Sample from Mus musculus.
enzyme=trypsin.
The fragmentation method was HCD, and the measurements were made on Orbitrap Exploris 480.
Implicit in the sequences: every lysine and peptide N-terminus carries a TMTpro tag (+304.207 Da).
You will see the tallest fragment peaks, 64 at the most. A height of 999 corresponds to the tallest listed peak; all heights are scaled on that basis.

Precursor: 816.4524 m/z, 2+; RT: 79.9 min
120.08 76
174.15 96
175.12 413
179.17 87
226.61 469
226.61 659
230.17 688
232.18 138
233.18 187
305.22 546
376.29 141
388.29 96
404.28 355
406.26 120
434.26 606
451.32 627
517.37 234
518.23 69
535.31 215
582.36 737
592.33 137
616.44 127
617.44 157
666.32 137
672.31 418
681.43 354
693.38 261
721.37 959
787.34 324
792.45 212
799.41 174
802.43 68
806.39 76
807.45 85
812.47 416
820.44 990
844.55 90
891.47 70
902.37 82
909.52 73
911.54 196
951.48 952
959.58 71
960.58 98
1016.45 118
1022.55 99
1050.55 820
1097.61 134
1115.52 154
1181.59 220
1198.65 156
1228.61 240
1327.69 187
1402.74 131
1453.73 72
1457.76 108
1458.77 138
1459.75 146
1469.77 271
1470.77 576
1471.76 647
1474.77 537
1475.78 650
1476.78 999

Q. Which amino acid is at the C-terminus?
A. The residue is lysine (K).

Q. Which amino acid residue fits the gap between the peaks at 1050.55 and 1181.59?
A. The gap amounts to 131.04; the matching residue is methionine (M) at residue mass 131.04.

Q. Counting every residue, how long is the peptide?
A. Residue count: 9.

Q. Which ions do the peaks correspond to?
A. y1+ +K (451.32) | y2+ +M (582.36) | y3+ +V (681.43) | y4+ +M (812.47) | y5+ +V (911.54) | y7+ +GE (1097.61) | y8+ +T (1198.65) | b1+ +E (434.26) | b2+ +T (535.31) | b3+ +G (592.33) | b4+ +E (721.37) | b5+ +V (820.44) | b6+ +M (951.48) | b7+ +V (1050.55) | b8+ +M (1181.59) | b5-H2O+ (802.43) | a1+ (406.26) | a4+ (693.38) | a5+ (792.45) | a7+ (1022.55) | precursor-H2O++ (807.45) | intact tag (305.22)

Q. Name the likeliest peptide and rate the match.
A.
  ETGEVMVMK [90%]

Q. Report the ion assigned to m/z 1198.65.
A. The peak at m/z 1198.65 is the ion y8+, which here means the last 8 residues (TGEVMVMK), charge 1+.

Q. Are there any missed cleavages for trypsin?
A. There are none.

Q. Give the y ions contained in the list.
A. y1, y2, y3, y4, y5, y7 and y8.